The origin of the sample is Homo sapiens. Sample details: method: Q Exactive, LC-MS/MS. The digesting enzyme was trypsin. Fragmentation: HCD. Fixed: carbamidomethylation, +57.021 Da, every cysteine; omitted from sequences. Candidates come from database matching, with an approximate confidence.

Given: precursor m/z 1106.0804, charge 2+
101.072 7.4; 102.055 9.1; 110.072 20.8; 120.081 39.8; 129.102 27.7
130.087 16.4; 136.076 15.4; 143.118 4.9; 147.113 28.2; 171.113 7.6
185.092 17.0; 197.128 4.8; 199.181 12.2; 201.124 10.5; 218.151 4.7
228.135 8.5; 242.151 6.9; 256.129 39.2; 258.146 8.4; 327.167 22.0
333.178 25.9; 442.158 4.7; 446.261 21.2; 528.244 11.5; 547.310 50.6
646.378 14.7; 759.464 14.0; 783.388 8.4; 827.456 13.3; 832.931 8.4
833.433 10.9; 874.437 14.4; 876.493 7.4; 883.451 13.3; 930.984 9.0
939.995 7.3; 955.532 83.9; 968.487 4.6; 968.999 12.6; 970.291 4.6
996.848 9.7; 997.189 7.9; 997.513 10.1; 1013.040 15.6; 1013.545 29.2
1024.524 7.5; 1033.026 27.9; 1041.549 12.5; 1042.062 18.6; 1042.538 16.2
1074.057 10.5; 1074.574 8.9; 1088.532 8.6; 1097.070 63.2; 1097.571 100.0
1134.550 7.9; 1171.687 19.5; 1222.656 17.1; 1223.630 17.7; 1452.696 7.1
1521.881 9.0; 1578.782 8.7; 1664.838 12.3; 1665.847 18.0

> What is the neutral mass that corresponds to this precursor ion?
2210.146 Da, found by subtracting 1.00728 from the m/z and multiplying the difference by 2.

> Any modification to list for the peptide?
Yes. Present: deamidation on N3.

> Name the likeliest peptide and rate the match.
EGN(deam)GTVMGAEIRHVLVTLGEK (99%)

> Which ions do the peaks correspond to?
102.055 (a1+), 110.072 (Imm-H), 129.102 (y1-H2O+), 130.087 (y1-NH3+), 143.118 (int. LG-CO), 147.113 (y1+), 171.113 (int. LG), 201.124 (int. TV), 258.146 (y2-H2O+), 333.178 (y3+), 442.158 (b5-H2O+), 446.261 (y4+), 547.310 (y5+), 646.378 (y6+), 759.464 (y7+), 783.388 (b15++), 832.931 (b16++), 833.433 (b16++ isotope), 874.437 (b17-H2O++), 876.493 (y16++), 883.451 (b17++), 930.984 (b18-H2O++), 939.995 (b18++), 955.532 (y18++), 1013.040 (y19++), 1013.545 (y19++ isotope), 1024.524 (b20-NH3++), 1033.026 (b20++), 1041.549 (y20++), 1097.070 (p-H2O++), 1097.571 (p-NH3++), 1452.696 (b14+), 1521.881 (y14+), 1664.838 (b16+), 1665.847 (b16+ isotope)

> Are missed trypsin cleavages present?
Missed after R12; count 1.

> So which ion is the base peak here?
What appears at m/z 1097.571 is p-NH3++, namely the whole peptide after loss of ammonia.

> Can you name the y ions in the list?
y1, y3, y4, y5, y6, y7, y14, y16, y18, y19 and y20.